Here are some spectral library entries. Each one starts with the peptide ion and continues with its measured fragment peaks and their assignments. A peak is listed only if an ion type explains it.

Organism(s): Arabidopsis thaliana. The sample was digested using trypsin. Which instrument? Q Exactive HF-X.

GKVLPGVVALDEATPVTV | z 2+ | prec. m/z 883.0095
118.0864=6 = y1+
186.1237=16 = b2+
201.1237=18 = y2-H2O+
219.1340=89 = y2+
254.1504=24 = internal-PGV
267.1817=14 = b3-H2O+
280.1654=18 = internal-TPV-H2O
285.1925=10 = b3+
298.1759=60 = internal-TPV
353.2186=19 = internal-PGVV
370.2813=12 = a4+
397.2453=15 = y4-H2O+
398.2761=32 = b4+
399.2232=7 = internal-VALD
415.2552=100 = y4+
417.1621=6 = internal-DEAT
424.2559=15 = internal-PGVVA
516.3015=8 = y5+
537.3397=15 = internal-PGVVAL
651.4175=13 = b7+
750.4879=16 = b8+
821.5248=11 = b9+
934.6077=13 = b10+
1049.6322=11 = b11+
1178.6846=7 = b12+
1249.7102=17 = b13+
1332.7507=19 = b14-H2O+
1350.7596=56 = b14+
P(correct): 0.99

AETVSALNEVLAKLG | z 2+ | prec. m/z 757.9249
102.0555=12 = imm(E)
173.0922=52 = a2+
173.1287=38 = internal-TV-CO
189.1235=16 = y2+
200.1395=38 = internal-AK
201.0872=100 = b2+
201.1239=19 = internal-TV
244.0929=11 = internal-NE
284.1244=90 = b3-H2O+
288.1557=10 = internal-TVS
302.1346=82 = b3+
313.2229=14 = internal-LAK
317.2184=50 = y3+
343.1612=24 = internal-NEV
383.1922=29 = b4-H2O+
388.2551=35 = y4+
426.3082=14 = internal-LAKL
428.2137=9 = internal-ALNE
456.2452=14 = internal-LNEV
470.2239=9 = b5-H2O+
501.3396=25 = y5+
600.4077=11 = y6+
843.4905=16 = y8+
915.4398=11 = b9+
956.5751=19 = y9+
1027.6123=14 = y10+
1114.6471=53 = y11+
1213.7079=15 = y12+
P(correct): 0.99